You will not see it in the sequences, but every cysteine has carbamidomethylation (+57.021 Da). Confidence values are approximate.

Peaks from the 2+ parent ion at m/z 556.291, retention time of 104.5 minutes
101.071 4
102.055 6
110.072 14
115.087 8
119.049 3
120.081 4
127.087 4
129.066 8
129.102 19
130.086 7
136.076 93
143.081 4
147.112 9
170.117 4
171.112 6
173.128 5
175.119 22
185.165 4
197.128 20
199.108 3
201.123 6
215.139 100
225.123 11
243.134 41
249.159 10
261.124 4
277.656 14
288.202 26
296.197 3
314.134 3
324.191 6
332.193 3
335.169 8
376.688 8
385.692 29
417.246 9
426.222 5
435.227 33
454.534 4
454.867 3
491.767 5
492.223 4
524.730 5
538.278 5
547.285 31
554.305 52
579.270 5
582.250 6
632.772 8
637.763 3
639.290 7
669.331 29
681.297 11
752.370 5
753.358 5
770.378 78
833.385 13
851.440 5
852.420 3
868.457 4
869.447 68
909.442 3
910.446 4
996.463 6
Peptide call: EIVTDHELR
Confidence: almost certain
Modifications: none; Molecular formula: C47H78N14O17; Monoisotopic mass: 1110.5669 Da; Share of listed intensity explained: 66%; Bonds covered: 8 of 8; Protein match: Nuclear pore membrane glycoprotein 210-like (NUP210L, Q5VU65); Protein's organism: Homo sapiens; Neutral mass: 1110.567 Da; Stretches of unproven order: none
Annotation: 102.06 -> a1, 110.07 -> Imm-H, 173.13 -> int VT-CO, 175.12 -> y1, 201.12 -> int VT, 215.14 -> a2, 225.12 -> b2-H2O, 243.13 -> b2, 277.66 -> y4 2+, 288.20 -> y2, 324.19 -> b3-H2O, 335.17 -> y5 2+, 376.69 -> y6-H2O 2+, 385.69 -> y6 2+, 417.25 -> y3, 426.22 -> y7-H2O 2+, 435.23 -> y7 2+, 491.77 -> y8 2+, 547.29 -> prec-H2O 2+, 554.31 -> y4, 669.33 -> y5, 752.37 -> y6-H2O, 753.36 -> y6-NH3, 770.38 -> y6, 851.44 -> y7-H2O, 852.42 -> y7-NH3, 869.45 -> y7

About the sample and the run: Organism(s): Homo sapiens. Recorded for this sample: material: ejaculated spermatozoa. Peptides were generated by digestion with trypsin. Fragment ions were generated by HCD.